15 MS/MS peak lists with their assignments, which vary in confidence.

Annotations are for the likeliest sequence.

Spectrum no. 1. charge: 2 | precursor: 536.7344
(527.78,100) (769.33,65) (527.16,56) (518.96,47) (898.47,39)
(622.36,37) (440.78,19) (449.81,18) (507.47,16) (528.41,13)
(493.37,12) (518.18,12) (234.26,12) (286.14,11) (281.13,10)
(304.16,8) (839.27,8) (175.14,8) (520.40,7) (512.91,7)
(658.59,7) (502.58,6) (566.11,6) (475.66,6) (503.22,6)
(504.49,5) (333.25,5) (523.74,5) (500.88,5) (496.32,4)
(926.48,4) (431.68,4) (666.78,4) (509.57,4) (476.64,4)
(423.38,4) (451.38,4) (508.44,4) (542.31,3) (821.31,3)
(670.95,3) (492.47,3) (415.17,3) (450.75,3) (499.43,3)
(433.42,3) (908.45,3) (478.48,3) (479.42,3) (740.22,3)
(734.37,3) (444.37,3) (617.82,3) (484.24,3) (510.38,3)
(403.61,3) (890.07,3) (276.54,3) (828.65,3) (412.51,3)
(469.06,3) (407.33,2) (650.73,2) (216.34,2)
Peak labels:
- 175.14: b2
- 234.26: y2
- 286.14: b3-H2O
- 304.16: b3
- 333.25: y3
- 440.78: y7-H2O(2+)
- 449.81: y7(2+)
- 451.38: b4
- 493.37: y8(2+)
- 507.47: y4
- 508.44: y4 13C
- 527.78: precursor-H2O(2+)
- 622.36: y5
- 740.22: b6
- 769.33: y6
- 821.31: b7-H2O
- 839.27: b7
- 898.47: y7
- 908.45: b8-H2O
- 926.48: b8
Best match: SSEFDC[Propionamide]VSK (confidence 90%)

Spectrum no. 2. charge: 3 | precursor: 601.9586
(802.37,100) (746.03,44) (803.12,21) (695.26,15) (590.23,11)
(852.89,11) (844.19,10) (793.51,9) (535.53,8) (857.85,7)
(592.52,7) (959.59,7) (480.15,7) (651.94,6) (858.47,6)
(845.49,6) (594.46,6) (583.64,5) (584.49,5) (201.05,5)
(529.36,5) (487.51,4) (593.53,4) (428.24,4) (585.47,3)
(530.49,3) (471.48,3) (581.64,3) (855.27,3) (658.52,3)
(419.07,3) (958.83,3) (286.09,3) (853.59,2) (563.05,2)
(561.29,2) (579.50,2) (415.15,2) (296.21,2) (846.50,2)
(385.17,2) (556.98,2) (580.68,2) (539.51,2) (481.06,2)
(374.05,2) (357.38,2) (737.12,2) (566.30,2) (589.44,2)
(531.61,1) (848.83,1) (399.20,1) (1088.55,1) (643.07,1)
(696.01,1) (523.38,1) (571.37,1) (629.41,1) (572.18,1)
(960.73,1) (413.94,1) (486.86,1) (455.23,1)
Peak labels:
- 201.05: b2
- 296.21: b3-H2O
- 415.15: b4
- 428.24: y7(2+)
- 594.46: y10(2+)
- 651.94: y11(2+)
- 695.26: y12(2+)
- 746.03: y13(2+)
- 793.51: y14-H2O(2+)
- 802.37: y14(2+)
- 844.19: y15-H2O(2+)
- 852.89: y15(2+)
- 855.27: y7
Best match: VTLTSDGC[Propionamide]TPEC[Carbamidomethyl]PKPK (confidence 70%)

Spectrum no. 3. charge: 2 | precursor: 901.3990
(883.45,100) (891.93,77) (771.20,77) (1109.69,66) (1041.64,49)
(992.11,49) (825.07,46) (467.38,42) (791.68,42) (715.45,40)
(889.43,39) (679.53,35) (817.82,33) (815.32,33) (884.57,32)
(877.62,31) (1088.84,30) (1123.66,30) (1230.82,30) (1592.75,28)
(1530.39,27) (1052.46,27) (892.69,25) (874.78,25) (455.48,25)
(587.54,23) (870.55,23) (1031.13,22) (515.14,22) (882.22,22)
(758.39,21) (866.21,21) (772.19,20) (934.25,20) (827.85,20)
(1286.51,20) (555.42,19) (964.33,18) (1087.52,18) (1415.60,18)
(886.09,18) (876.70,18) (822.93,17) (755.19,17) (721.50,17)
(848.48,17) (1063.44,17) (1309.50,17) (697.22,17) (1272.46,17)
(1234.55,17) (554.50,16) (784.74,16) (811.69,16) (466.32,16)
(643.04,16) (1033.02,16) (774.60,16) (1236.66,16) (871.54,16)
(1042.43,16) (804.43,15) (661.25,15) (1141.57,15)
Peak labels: no assignments
Best match: no confident match

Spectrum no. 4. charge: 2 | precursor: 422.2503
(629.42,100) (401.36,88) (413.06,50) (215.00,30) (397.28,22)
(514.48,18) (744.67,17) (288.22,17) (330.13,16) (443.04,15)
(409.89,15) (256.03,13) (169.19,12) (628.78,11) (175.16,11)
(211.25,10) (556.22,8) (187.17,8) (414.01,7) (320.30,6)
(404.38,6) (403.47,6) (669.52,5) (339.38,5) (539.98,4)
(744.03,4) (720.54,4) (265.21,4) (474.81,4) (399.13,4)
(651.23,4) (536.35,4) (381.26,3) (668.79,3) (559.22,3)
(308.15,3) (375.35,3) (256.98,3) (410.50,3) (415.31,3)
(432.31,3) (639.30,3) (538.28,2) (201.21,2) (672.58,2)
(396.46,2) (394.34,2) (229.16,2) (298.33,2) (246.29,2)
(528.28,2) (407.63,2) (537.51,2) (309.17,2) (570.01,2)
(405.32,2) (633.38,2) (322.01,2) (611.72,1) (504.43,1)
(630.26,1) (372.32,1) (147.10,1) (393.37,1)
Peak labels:
- 175.16: y1
- 187.17: a2
- 215.00: b2
- 288.22: y2
- 330.13: b3
- 401.36: y3
- 413.06: precursor-H2O(2+)
- 443.04: b4
- 514.48: y4
- 538.28: b5-H2O
- 556.22: b5
- 629.42: y5
- 630.26: y5 13C
- 669.52: b6
- 744.67: y6
Best match: VDN[Deamidated]IILR (confidence 99%)

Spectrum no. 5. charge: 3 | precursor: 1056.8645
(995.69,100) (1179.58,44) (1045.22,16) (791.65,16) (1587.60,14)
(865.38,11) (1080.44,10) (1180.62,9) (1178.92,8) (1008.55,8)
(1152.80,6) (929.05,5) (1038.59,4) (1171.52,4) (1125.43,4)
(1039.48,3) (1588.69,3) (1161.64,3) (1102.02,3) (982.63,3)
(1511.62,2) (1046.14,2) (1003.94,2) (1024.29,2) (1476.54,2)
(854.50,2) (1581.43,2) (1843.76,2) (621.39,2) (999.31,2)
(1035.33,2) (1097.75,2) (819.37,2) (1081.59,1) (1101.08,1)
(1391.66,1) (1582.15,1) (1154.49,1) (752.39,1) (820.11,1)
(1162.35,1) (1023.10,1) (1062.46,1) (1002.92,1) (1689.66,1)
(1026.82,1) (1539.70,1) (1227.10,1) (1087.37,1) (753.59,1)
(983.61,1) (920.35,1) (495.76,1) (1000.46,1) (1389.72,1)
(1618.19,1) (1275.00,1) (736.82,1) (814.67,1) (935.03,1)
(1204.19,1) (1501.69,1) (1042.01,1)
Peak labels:
- 791.65: y14(2+)
- 865.38: y8
- 995.69: y18(2+)
- 1008.55: y9
- 1045.22: y19(2+)
- 1080.44: b9
- 1081.59: b9 13C
- 1102.02: y20(2+)
- 1152.80: b20(2+)
- 1161.64: b10-H2O
- 1171.52: y10
- 1179.58: b10
- 1180.62: b10 13C
- 1511.62: b27(2+)
- 1587.60: b14
- 1588.69: b14 13C
Best match: YGWIDQGFLVPDPVPAELYE[Methyl]PFGQFAAK (confidence 40%)

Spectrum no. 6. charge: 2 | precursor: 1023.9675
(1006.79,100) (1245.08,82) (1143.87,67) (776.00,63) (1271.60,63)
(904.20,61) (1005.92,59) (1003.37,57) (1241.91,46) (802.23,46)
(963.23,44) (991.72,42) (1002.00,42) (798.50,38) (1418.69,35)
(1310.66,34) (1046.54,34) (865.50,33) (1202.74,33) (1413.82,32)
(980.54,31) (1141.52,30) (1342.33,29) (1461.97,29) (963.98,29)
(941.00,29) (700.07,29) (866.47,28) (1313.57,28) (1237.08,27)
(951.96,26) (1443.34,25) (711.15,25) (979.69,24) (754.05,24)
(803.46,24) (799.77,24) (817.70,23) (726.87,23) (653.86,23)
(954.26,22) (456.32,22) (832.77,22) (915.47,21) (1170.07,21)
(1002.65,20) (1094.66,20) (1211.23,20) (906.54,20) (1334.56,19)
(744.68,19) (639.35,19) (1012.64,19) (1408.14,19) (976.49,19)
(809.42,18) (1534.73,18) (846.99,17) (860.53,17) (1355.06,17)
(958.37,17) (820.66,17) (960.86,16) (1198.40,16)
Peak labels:
- 639.35: y5
- 776.00: b8
- 802.23: y6
- 904.20: b10
- 915.47: y7
- 1271.60: y11
- 1418.69: y12
Best match: [Formyl]-GDNAGDAFGADLLYDYLTK (confidence 35%)

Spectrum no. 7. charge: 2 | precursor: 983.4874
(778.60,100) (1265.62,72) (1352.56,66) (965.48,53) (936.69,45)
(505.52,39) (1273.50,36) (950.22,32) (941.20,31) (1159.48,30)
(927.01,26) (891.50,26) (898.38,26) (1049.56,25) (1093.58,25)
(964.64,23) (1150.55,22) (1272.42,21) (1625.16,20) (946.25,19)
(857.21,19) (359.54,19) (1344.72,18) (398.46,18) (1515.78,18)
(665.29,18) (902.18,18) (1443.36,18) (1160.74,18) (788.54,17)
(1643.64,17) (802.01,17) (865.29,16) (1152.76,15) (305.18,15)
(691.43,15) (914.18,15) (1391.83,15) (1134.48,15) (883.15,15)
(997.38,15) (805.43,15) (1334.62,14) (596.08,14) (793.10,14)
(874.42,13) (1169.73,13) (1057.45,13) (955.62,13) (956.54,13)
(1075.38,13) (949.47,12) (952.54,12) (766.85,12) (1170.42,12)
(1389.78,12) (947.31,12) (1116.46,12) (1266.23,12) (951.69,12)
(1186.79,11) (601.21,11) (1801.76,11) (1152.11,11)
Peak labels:
- 305.18: y3
- 505.52: y5
- 596.08: b5-H2O
- 691.43: y7
- 778.60: y8
- 802.01: y16(2+)
- 874.42: y9-NH3 or y17-H2O(2+)
- 891.50: y9
- 927.01: y18(2+)
- 1057.45: b10-H2O
- 1075.38: b10
- 1093.58: y11
- 1150.55: y12
- 1170.42: b11-H2O
- 1265.62: y13
- 1334.62: y14-H2O or a13
- 1344.72: b13-H2O
- 1352.56: y14
- 1515.78: y15
- 1643.64: b16-H2O
- 1801.76: b18-H2O
Best match: LSYSYSN[Deamidated]GTTISSVTVSAK (confidence 98%)

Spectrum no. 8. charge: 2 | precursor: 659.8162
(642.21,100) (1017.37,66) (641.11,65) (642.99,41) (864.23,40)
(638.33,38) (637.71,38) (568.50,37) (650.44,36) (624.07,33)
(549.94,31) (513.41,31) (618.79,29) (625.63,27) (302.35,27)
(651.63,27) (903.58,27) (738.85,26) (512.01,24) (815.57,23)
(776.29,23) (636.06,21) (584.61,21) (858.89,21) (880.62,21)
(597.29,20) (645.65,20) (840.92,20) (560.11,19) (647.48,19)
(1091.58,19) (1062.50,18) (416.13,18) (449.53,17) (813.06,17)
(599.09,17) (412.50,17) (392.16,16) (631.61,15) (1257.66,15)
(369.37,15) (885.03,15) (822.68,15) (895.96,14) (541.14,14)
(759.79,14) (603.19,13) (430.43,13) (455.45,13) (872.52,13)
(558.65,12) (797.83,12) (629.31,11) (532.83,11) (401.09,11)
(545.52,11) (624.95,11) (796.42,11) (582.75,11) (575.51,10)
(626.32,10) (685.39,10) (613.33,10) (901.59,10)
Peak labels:
- 416.13: y3
- 650.44: precursor-H2O(2+)
- 864.23: y7
- 1017.37: b10
- 1062.50: y9
Best match: AGQPTMGFLNPW (confidence 45%)

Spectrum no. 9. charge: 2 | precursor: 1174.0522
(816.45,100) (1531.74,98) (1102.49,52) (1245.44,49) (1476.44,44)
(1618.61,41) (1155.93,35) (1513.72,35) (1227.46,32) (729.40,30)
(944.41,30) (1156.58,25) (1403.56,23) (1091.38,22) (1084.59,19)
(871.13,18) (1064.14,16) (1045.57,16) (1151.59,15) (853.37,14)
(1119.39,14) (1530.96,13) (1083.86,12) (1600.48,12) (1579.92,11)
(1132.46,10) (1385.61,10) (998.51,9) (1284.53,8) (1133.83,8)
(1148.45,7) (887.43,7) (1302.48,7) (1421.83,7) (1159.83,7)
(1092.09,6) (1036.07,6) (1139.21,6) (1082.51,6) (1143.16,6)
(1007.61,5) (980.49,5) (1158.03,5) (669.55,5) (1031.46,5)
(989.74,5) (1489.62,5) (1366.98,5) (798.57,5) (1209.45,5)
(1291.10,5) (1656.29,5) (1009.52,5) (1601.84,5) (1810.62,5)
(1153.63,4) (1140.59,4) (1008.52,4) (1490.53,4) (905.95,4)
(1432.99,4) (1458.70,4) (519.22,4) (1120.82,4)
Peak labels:
- 519.22: y5
- 729.40: y7
- 816.45: y8
- 853.37: b8-H2O
- 871.13: b8
- 887.43: y9
- 944.41: y10
- 1031.46: b9
- 1045.57: y11
- 1084.59: y12-H2O
- 1102.49: y12
- 1132.46: b10
- 1227.46: b11-H2O
- 1245.44: b11
- 1284.53: b12-H2O
- 1302.48: b12
- 1385.61: b13-H2O
- 1403.56: b13
- 1458.70: y15-H2O
- 1476.44: y15
- 1513.72: b15-H2O
- 1531.74: b15
- 1618.61: b16
Best match: TTPETDLIC[Carbamidomethyl]TLGTGASPLNAGEE (confidence 90%)

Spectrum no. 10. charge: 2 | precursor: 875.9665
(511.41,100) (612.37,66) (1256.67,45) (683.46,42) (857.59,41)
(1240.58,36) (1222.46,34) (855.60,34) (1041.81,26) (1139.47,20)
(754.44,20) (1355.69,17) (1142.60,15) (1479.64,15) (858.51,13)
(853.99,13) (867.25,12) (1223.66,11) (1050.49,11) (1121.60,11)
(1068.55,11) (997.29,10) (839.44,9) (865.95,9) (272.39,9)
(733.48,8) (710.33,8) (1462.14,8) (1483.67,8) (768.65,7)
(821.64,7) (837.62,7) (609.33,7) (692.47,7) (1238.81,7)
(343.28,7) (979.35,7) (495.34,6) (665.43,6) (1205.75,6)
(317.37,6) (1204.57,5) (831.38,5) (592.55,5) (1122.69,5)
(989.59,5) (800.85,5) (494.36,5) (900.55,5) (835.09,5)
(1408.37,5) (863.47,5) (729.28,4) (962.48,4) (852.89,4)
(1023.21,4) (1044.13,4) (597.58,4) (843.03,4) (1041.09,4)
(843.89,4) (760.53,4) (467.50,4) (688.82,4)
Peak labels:
- 272.39: y2
- 343.28: y3
- 467.50: a5
- 494.36: y5-NH3
- 495.34: b5
- 511.41: y5
- 609.33: b6
- 612.37: y6
- 665.43: y7-H2O
- 683.46: y7
- 692.47: b7-H2O
- 710.33: b7
- 733.48: y14-H2O(2+)
- 754.44: y8
- 837.62: y9-H2O
- 855.60: y9
- 867.25: precursor-H2O(2+)
- 997.29: b9
- 1041.81: y10
- 1050.49: b10-H2O
- 1068.55: b10
- 1121.60: b11-H2O
- 1139.47: b11
- 1142.60: y11
- 1240.58: b12
- 1256.67: y12
- 1355.69: y13
- 1479.64: b15
- 1483.67: y14
Best match: PAVQVNTWTAATPAAPR (confidence 99%)

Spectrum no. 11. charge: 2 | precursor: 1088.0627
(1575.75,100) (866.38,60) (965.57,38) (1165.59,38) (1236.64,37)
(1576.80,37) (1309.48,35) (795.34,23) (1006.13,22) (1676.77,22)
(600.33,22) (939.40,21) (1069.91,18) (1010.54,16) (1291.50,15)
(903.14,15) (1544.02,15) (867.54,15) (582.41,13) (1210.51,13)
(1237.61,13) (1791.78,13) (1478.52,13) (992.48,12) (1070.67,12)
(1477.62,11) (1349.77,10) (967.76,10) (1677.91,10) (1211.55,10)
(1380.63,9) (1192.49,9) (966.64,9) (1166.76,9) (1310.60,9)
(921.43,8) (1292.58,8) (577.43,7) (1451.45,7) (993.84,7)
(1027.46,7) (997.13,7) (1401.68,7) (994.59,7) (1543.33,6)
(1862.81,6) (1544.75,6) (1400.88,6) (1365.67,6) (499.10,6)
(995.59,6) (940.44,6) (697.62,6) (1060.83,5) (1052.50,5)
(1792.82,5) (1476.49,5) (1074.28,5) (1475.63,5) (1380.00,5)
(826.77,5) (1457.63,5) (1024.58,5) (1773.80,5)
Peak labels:
- 499.10: b6
- 577.43: y5
- 582.41: b7-H2O
- 600.33: b7
- 795.34: y6
- 866.38: y7
- 867.54: y7 13C
- 921.43: b10-H2O
- 939.40: b10
- 940.44: b10 13C
- 965.57: y8
- 966.64: y8 13C
- 967.76: y18(2+)
- 992.48: b11-H2O
- 1010.54: b11
- 1165.59: y10
- 1166.76: y10 13C
- 1192.49: b13-H2O
- 1210.51: b13
- 1211.55: b13 13C
- 1236.64: y11
- 1237.61: y11 13C
- 1291.50: b14-H2O
- 1292.58: b14-H2O 13C
- 1309.48: b14
- 1310.60: b14 13C
- 1349.77: y12
- 1380.63: b15
- 1478.52: y13
- 1575.75: y14
- 1576.80: y14 13C
- 1676.77: y15
- 1677.91: y15 13C
- 1773.80: y16-H2O
- 1791.78: y16
- 1792.82: y16 13C
- 1862.81: y17
Best match: GLAAADTPEIASLVAW[Dioxidation]TETVK (confidence 90%)

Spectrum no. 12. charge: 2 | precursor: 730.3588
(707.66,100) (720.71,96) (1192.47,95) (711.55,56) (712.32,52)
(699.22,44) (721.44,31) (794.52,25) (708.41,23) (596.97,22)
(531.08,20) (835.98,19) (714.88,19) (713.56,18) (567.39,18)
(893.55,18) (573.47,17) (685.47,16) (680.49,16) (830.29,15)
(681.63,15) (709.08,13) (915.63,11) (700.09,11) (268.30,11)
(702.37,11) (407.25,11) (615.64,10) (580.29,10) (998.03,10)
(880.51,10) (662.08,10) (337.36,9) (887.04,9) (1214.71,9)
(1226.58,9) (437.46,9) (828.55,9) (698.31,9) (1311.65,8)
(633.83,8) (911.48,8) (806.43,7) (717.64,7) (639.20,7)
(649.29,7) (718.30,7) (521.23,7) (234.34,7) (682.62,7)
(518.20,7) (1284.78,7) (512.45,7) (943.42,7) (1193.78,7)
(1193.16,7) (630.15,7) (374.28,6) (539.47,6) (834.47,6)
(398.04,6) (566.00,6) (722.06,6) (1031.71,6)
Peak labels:
- 234.34: y2
- 268.30: b3
- 337.36: a4
- 398.04: y7(2+)
- 567.39: b6
- 580.29: y5
- 596.97: y11(2+)
- 721.44: precursor-H2O(2+)
- 794.52: y7
- 880.51: b9
- 893.55: y8
- 1192.47: y11
- 1226.58: b12
Best match: PGLPSDVITC[Carbamidomethyl]GESK (confidence 80%)

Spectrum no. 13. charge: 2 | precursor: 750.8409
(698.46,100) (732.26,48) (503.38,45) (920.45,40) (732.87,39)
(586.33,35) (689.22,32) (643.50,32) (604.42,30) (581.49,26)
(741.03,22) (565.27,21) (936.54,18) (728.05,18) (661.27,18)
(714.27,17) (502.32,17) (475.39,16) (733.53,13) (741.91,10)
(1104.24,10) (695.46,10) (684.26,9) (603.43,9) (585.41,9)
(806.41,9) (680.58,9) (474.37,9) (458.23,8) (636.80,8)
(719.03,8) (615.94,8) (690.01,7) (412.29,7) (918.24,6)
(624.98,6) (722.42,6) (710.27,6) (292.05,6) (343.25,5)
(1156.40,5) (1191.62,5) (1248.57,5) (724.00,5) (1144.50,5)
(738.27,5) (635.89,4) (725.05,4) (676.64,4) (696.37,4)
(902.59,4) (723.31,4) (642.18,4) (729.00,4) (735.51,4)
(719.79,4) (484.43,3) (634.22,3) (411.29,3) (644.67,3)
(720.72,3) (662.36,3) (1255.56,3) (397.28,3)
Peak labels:
- 397.28: y4
- 484.43: y5
- 565.27: b5
- 581.49: y6
- 636.80: y13(2+)
- 695.46: y7
- 696.37: y7 13C
- 698.46: b14(2+)
- 806.41: b8
- 902.59: b9-H2O
- 920.45: b9
- 936.54: y10
- 1144.50: y12
- 1191.62: b12
- 1248.57: b13
- 1255.56: y13-NH3
Best match: DIQHAPGSNPSSGFS (confidence 99%)

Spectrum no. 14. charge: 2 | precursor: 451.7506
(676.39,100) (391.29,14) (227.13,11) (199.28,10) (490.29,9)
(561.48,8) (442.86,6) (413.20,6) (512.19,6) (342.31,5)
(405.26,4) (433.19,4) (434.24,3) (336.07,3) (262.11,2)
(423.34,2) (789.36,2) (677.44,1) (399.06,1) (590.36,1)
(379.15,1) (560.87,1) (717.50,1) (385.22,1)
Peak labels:
- 199.28: a2
- 227.13: b2
- 262.11: y2
- 342.31: b3
- 391.29: y3
- 413.20: b4
- 442.86: precursor-H2O(2+)
- 490.29: y4
- 512.19: b5
- 561.48: y5
- 676.39: y6
- 677.44: y6 13C
Best match: LIDAVESR (confidence 99%)

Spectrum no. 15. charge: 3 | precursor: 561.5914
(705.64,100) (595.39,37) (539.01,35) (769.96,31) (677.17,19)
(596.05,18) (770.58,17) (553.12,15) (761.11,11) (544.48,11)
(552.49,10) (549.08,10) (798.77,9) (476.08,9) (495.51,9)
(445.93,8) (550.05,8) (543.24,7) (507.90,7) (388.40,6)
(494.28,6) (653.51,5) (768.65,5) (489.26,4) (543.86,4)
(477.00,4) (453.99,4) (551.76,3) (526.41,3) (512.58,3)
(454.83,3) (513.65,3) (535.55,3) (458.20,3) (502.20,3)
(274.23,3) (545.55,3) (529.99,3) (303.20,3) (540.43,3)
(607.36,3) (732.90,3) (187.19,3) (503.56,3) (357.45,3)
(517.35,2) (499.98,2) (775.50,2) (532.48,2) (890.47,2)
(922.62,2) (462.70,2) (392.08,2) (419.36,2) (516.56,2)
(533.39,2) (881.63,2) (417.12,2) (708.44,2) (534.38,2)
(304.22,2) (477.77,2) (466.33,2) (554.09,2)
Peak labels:
- 274.23: b3
- 445.93: y8(2+) or b9-H2O(2+)
- 458.20: y4-NH3
- 476.08: b5-H2O
- 494.28: b5
- 495.51: y9(2+)
- 539.01: y10(2+)
- 540.43: b11(2+)
- 595.39: y11(2+)
- 607.36: b6
- 677.17: y12(2+)
- 705.64: y13(2+)
- 769.96: y14(2+)
- 798.77: y15(2+)
Best match: SGEGYISVDGNEGDRK (confidence 99%)

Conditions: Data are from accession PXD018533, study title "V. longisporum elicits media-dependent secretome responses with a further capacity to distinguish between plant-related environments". Biological source: Verticillium longisporum. The study compares the secreted proteins (exoproteome) of the vascular plant pathogen Verticillium longisporum grown in different media, including non-plant media, pectin-rich simulated xylem medium and xylem sap extracted from Brassica napus. Pre-grown mycelium was shifted into each medium for four days, and supernatant proteins were analysed by gel-based label-free LC-MS/MS. Supernatant proteins precipitated with TCA/acetone, separated by 12% SDS-PAGE, lanes cut into ten slices, in-gel trypsin digestion; C18 PepMap nano-LC with LTQ Velos Pro MS/MS; Proteome Discoverer Sequest/Mascot search, spectral counting. Conditions of this sample: strain: Vl43; material: culture supernatant (exoproteome); medium: simulated xylem medium; time: 4 days in test medium after 4 days pre-culture. Protease for the digest: trypsin. Spectra were recorded on LTQ Orbitrap Velos using CID fragmentation. MS2 resolution: low (0.5 m/z tolerance).